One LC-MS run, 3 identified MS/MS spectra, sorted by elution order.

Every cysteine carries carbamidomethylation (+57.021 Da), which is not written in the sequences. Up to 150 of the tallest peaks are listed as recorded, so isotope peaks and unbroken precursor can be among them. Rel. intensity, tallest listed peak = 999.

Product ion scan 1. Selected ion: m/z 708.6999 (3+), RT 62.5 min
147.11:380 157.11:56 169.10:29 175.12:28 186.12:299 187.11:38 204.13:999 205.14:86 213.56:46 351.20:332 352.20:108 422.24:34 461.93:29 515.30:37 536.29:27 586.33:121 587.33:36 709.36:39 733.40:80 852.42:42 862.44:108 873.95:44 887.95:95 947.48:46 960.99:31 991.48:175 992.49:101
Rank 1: RSALSAFEELRAEQNAFGK [99%]
Modified residues: none; Chemical formula: C92H146N28O30; Neutral mass: 2123.078 Da
Ions assigned: 147.11 y1, 186.12 y2-18, 187.11 y2-17, 204.13 y2, 205.14 y2+i, 351.20 y3, 352.20 y3+i, 422.24 y4, 515.30 b5, 536.29 y5, 586.33 b6, 587.33 b6+i, 733.40 b7, 862.44 b8, 960.99 b17^2, 991.48 b9, 992.49 b9+i

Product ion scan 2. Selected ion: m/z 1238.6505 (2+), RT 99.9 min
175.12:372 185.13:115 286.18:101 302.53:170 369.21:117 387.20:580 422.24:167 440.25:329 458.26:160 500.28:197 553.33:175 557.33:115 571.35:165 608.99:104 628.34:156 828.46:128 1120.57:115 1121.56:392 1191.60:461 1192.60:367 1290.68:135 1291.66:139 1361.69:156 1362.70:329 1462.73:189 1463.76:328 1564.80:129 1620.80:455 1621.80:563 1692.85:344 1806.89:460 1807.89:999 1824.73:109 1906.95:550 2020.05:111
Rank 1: ALTTALVDAGTTAVAYETVQLPDR [99%]
Modified residues: none; Chemical formula: C108H178N28O38; Neutral mass: 2475.286 Da
Ions assigned: 175.12 y1, 185.13 b2, 286.18 b3, 369.21 b4-18, 387.20 y3, 440.25 b5-18, 458.26 b5, 500.28 y4, 553.33 b6-18, 571.35 b6, 628.34 y5, 828.46 y7, 1120.57 y9, 1191.60 y10, 1192.60 y10+i, 1290.68 y11, 1361.69 y12, 1462.73 y13, 1620.80 y15, 1621.80 y15+i, 1806.89 y17

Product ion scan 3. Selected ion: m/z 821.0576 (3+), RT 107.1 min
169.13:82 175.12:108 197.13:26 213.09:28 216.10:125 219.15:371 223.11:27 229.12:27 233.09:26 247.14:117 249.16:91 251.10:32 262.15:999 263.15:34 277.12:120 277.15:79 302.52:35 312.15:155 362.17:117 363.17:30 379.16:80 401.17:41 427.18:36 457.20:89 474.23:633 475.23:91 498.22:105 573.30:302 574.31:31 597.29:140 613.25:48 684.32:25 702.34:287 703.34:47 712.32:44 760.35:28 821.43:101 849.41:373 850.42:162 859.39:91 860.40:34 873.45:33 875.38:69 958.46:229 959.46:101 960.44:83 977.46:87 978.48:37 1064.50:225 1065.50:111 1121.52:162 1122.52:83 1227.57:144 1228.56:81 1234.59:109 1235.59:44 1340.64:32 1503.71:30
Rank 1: FVDPVDGEVYLYSQFEVPDSR [99%]
Modified residues: none; Chemical formula: C113H161N25O37; Neutral mass: 2460.151 Da
Ions assigned: 169.13 int PV-28, 175.12 y1, 197.13 int PV, 213.09 int DP, 216.10 int SQ, 219.15 a2, 223.11 int YS-28, 229.12 int EV, 233.09 int YS-18, 247.14 b2, 249.16 int YL-28, 251.10 int YS, 262.15 y2, 263.15 y2+i, 277.12 int FE, 277.15 int YL, 312.15 int VDP, 362.17 b3, 363.17 int SQF, 379.16 int YSQ, 401.17 int VDGE, 427.18 int DPVD, 457.20 y4-17, 474.23 y4, 475.23 y4+i, 498.22 int PVDGE, 573.30 y5, 574.31 y5+i, 597.29 int PVDGEV, 684.32 y6-18, 702.34 y6, 703.34 y6+i, 849.41 y7, 850.42 y7+i, 859.39 b8, 860.40 b8+i, 958.46 b9, 959.46 b9+i, 960.44 y8-17, 977.46 y8, 1064.50 y9, 1065.50 y9+i, 1121.52 b10, 1122.52 b10+i, 1227.57 y10, 1234.59 b11, 1235.59 b11+i, 1340.64 y11, 1503.71 y12

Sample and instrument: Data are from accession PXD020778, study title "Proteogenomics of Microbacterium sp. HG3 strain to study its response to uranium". The origin of the sample is Microbacterium sp. Experimental condition: strain: HG3. The proteins were cleaved with trypsin. Spectra from Q Exactive HF.